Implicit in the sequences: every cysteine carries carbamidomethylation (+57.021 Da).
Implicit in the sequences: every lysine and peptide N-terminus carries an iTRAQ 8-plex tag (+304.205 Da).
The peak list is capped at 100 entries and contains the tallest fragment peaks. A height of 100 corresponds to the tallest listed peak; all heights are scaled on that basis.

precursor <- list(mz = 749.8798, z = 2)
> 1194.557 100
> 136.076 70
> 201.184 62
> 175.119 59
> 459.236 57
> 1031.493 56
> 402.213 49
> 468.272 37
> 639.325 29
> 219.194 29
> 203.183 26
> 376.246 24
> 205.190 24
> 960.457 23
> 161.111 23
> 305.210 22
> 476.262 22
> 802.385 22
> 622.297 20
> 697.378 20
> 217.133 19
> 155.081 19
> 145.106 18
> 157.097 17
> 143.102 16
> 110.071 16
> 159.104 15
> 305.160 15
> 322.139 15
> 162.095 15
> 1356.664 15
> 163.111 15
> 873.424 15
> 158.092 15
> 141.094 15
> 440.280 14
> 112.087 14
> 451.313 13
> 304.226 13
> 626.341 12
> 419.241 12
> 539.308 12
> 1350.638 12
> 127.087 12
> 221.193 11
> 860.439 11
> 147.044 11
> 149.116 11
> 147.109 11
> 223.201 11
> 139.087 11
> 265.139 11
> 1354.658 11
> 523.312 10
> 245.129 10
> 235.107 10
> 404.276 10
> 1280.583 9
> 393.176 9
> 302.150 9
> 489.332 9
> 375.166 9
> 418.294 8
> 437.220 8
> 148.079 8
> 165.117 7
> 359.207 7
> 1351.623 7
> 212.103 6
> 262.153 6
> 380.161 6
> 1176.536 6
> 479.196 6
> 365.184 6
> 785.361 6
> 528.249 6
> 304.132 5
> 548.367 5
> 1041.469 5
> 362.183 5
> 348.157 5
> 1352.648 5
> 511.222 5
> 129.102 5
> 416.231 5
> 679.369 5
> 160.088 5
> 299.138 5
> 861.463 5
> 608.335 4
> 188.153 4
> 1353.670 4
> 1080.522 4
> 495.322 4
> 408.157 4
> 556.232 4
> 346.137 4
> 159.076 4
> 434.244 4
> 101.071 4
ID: YASAYYGPFR 0.99
Modifications: only the fixed ones
Calculated monoisotopic mass: 1497.7559 Da
Share of listed intensity explained: 44%
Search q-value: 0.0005
Source protein: Delta-aminolevulinic acid dehydratase (PTTT1_LOCUS27502, A0A8J9TEJ3)
Protein positions: 28-37
Protein's organism: Phaeodactylum tricornutum
Neutral mass: 1497.745 Da
Fragment matches:
175.119 → y1
419.241 → y3
476.262 → y4
639.325 → y5
802.385 → y6
873.424 → y7
437.220 → y7²⁺
960.457 → y8
1031.493 → y9
468.272 → b1
539.308 → b2
626.341 → b3
697.378 → b4
860.439 → b5
1080.522 → b7
158.092 → y1-NH3
305.160 → y2-NH3
402.213 → y3-NH3
459.236 → y4-NH3
622.297 → y5-NH3
785.361 → y6-NH3
608.335 → b3-H2O
679.369 → b4-H2O
440.280 → a1
302.150 → internal-GPF
322.139 → internal-SAY
393.176 → internal-ASAY
112.087 → Imm-R-NH3
136.076 → Imm-Y
305.210 → whole tag

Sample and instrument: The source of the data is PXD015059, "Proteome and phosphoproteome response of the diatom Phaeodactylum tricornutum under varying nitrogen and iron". Sample organism: Phaeodactylum tricornutum. The peptides come from proteins digested with trypsin. Acquisition was done on LTQ Orbitrap Velos.